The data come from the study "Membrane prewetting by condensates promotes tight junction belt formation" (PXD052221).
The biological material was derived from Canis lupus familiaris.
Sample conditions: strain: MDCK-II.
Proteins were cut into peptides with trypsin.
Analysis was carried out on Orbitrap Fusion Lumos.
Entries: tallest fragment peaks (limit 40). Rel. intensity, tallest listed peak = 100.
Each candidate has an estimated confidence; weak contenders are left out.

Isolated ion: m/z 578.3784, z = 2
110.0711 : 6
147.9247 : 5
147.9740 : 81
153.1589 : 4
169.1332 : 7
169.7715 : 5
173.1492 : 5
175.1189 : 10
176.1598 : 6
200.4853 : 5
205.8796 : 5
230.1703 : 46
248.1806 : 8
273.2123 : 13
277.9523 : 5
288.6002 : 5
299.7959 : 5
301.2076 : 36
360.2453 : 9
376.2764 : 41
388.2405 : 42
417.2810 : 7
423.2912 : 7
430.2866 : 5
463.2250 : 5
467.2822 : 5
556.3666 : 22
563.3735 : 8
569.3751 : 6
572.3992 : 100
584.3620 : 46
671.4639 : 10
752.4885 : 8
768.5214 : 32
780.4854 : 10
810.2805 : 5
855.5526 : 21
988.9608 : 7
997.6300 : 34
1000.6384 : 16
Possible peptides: {"[+229.1629]-ASPVPVK[+229.1629]": "99%"}
Modified residues: a TMT 6/10/11-plex tag on the N-terminus and a TMT 6/10/11-plex tag on K7 | Formula: C48[13C]8H96N10[15N]2O13 | Theoretical neutral mass: 1154.7429 Da | Precursor mass error: -0.6 ppm | Explained intensity: 64% | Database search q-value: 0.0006 | Order taken from the database: P5-V6
Annotated peaks: intact tag (230.1703) | a1+ (273.2123) | b1+ (301.2076) | a2+ (360.2453) | y1+ (376.2764) | b2+ (388.2405) | b3-H2O+ (467.2822) | a4+ (556.3666) | prec-H2O++ (569.3751) | y3+ (572.3992) | b4+ (584.3620) | y4+ (671.4639) | a6+ (752.4885) | y5+ (768.5214) | b6+ (780.4854) | y6+ (855.5526)